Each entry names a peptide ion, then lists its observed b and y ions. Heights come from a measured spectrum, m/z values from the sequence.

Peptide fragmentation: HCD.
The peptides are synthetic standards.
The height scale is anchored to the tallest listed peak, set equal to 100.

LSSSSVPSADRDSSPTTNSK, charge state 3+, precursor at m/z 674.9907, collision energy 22
[147.113,1] <y1>
[201.123,26] <b2>
[225.121,1] <y4++>
[234.145,1] <y2>
[288.155,1] <b3>
[324.172,1] <y6++>
[348.188,1] <y3>
[375.187,2] <b4>
[411.204,1] <y8++>
[462.219,2] <b5>
[544.273,2] <b11++>
[546.768,1] <y10++>
[561.288,8] <b6>
[601.786,1] <b12++>
[604.281,1] <y11++>
[639.800,1] <y12++>
[647.336,1] <y6>
[683.316,2] <y13++>
[688.818,1] <b14++>
[731.842,100] <y14++>
[781.376,14] <y15++>
[821.400,1] <y8>
[824.892,17] <y16++>
[868.408,15] <y17++>
[911.924,51] <y18++>
[955.440,20] <y19++>

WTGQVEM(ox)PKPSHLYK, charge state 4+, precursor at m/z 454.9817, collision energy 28
[147.113,19] <y1>
[280.663,3] <y4++>
[288.134,14] <b2>
[310.176,19] <y2>
[323.855,4] <y8+++>
[372.706,8] <y6++>
[372.867,8] <y9+++>
[415.881,3] <y10+++>
[423.260,10] <y3>
[436.753,3] <y7++>
[448.904,28] <y11+++>
[485.279,23] <y8++>
[491.590,3] <y12+++>
[510.598,2] <y13+++>
[537.258,2] <b9++>
[544.280,7] <y14+++>
[557.605,5] <b14+++>
[558.797,39] <y9++>
[560.319,6] <y4>
[623.318,58] <y10++>
[647.351,8] <y5>
[672.853,100] <y11++>
[736.882,15] <y12++>
[744.404,39] <y6>
[765.393,22] <y13++>
[969.552,13] <y8>

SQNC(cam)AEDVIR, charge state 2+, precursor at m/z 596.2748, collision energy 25
[175.119,10] <y1>
[216.098,62] <b2>
[288.203,9] <y2>
[330.141,9] <b3>
[387.271,7] <y3>
[431.708,2] <y7++>
[488.729,18] <y8++>
[490.171,7] <b4>
[502.298,13] <y4>
[552.759,6] <y9++>
[631.341,20] <y5>
[690.251,2] <b6>
[702.378,35] <y6>
[805.278,2] <b7>
[862.409,31] <y7>
[904.346,2] <b8>
[976.452,100] <y8>
[1017.431,2] <b9>

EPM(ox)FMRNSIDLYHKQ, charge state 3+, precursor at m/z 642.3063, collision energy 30
[147.076,59] <y1>
[227.103,4] <b2>
[275.171,41] <y2>
[288.150,5] <y4++>
[344.692,16] <y5++>
[402.206,22] <y6++>
[412.230,45] <y3>
[502.264,5] <y8++>
[575.294,37] <y4>
[637.336,50] <y10++>
[688.378,35] <y5>
[702.856,38] <y11++>
[776.390,45] <y12++>
[803.405,100] <y6>
[849.908,22] <y13++>
[916.489,15] <y7>

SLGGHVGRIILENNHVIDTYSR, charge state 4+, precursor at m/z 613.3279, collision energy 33
[175.119,20] <y1>
[201.123,30] <b2>
[258.145,8] <b3>
[276.150,4] <b6++>
[382.712,6] <b8++>
[425.214,4] <y3>
[427.224,4] <y7++>
[495.754,9] <y8++>
[526.262,31] <y4>
[533.290,12] <b15+++>
[551.294,6] <b6>
[566.313,5] <b16+++>
[616.859,8] <b12++>
[634.006,5] <y16+++>
[641.289,27] <y5>
[667.029,8] <y17+++>
[673.881,15] <b13++>
[712.715,9] <y18+++>
[730.902,20] <b14++>
[731.722,7] <y19+++>
[750.729,84] <y20+++>
[754.373,100] <y6>
[788.424,9] <y21+++>
[799.432,12] <b15++>
[853.441,36] <y7>
[950.505,7] <y16++>
[990.500,6] <y8>

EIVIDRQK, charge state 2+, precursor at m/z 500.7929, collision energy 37
[147.113,4] <y1>
[243.134,44] <b2>
[273.653,1] <y4++>
[275.171,2] <y2>
[330.195,14] <y5++>
[342.202,5] <b3>
[379.730,20] <y6++>
[431.272,33] <y3>
[436.272,3] <y7++>
[546.299,60] <y4>
[570.313,1] <b5>
[659.383,99] <y5>
[726.414,2] <b6>
[758.452,100] <y6>
[854.473,3] <b7>
[871.536,2] <y7>

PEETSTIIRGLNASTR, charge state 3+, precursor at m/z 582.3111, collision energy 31
[175.119,3] <y1>
[227.103,23] <b2>
[356.145,8] <b3>
[363.199,1] <y3>
[434.236,1] <y4>
[437.746,1] <y8++>
[457.193,3] <b4>
[494.288,2] <y9++>
[514.275,2] <b9++>
[548.279,2] <y5>
[550.830,4] <y10++>
[601.354,7] <y11++>
[644.870,22] <y12++>
[695.394,41] <y13++>
[718.384,5] <y7>
[759.915,100] <y14++>
[824.437,96] <y15++>

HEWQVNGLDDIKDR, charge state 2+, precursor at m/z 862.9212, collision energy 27
[175.119,26] <y1>
[267.109,100] <b2>
[290.146,6] <y2>
[418.241,5] <y3>
[453.188,22] <b3>
[531.325,26] <y4>
[581.247,16] <b4>
[646.352,17] <y5>
[680.315,24] <b5>
[729.870,14] <y12++>
[761.379,5] <y6>
[794.392,24] <y13++>
[931.484,15] <y8>
[1045.527,41] <y9>
[1079.490,8] <b9>
[1144.596,22] <y10>
[1194.517,14] <b10>
[1272.654,27] <y11>
[1458.734,68] <y12>
[1550.723,9] <b13>
[1587.776,13] <y13>

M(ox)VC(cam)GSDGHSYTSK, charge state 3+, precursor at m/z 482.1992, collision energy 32
[147.113,42] <y1>
[234.145,30] <y2>
[247.111,24] <b2>
[335.193,28] <y3>
[361.677,10] <y6++>
[390.188,32] <y7++>
[407.142,7] <b3>
[447.701,17] <y8++>
[498.256,21] <y4>
[519.728,48] <y10++>
[585.288,62] <y5>
[599.743,100] <y11++>
[722.347,9] <y6>
[779.368,22] <y7>
[894.395,12] <y8>
[981.427,14] <y9>
[1038.449,19] <y10>

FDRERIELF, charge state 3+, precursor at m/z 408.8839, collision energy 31
[166.086,32] <y1>
[352.677,25] <b5++>
[409.219,9] <b6++>
[473.741,100] <b7++>
[530.283,5] <b8++>
[539.288,3] <y8++>
[548.246,3] <b4>

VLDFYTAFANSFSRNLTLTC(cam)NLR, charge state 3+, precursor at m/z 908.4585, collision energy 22
[175.119,4] <y1>
[213.160,36] <b2>
[328.187,36] <b3>
[388.708,2] <y6++>
[402.246,3] <y3>
[439.232,2] <y7++>
[475.255,20] <b4>
[562.277,9] <y4>
[630.846,4] <y10++>
[638.318,28] <b5>
[663.324,18] <y5>
[674.362,7] <y11++>
[739.366,10] <b6>
[747.896,5] <y12++>
[776.408,20] <y6>
[791.412,8] <y13++>
[810.396,15] <b14++>
[810.403,15] <b7>
[848.433,24] <y14++>
[867.418,14] <b15++>
[877.456,50] <y7>
[883.952,40] <y15++>
[923.960,34] <b16++>
[957.472,76] <b8>
[957.486,76] <y16++>
[974.484,9] <b17++>
[990.540,3] <y8>
[993.005,50] <y17++>
[1028.509,8] <b9>
[1031.026,5] <b18++>
[1043.529,100] <y18++>
[1081.549,4] <b19++>
[1104.583,2] <y9>
[1125.060,66] <y19++>
[1198.594,30] <y20++>
[1218.586,2] <b21++>
[1256.108,83] <y21++>
[1312.650,5] <y22++>

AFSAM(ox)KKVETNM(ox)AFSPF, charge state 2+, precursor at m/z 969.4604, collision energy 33
[166.086,4] <y1>
[219.113,13] <b2>
[263.139,100] <y2>
[306.145,10] <b3>
[350.171,20] <y3>
[377.182,4] <b4>
[524.217,2] <b5>
[568.277,1] <y5>
[612.308,2] <b11++>
[652.312,2] <b6>
[685.826,1] <b12++>
[707.855,2] <y12++>
[721.344,2] <b13++>
[780.407,4] <b7>
[838.395,3] <b15++>
[879.476,5] <b8>
[1008.518,5] <b9>
[1109.566,2] <b10>
[1223.609,2] <b11>
[1370.644,2] <b12>

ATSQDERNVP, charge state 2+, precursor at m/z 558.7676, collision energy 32
[116.071,100] <y1>
[173.092,25] <b2>
[215.139,4] <y2>
[451.702,19] <b8++>
[485.283,5] <y4>
[501.236,4] <b9++>
[614.326,15] <y5>
[729.353,29] <y6>
[857.411,13] <y7>
[902.396,58] <b8>
[944.443,48] <y8>
[1001.465,51] <b9>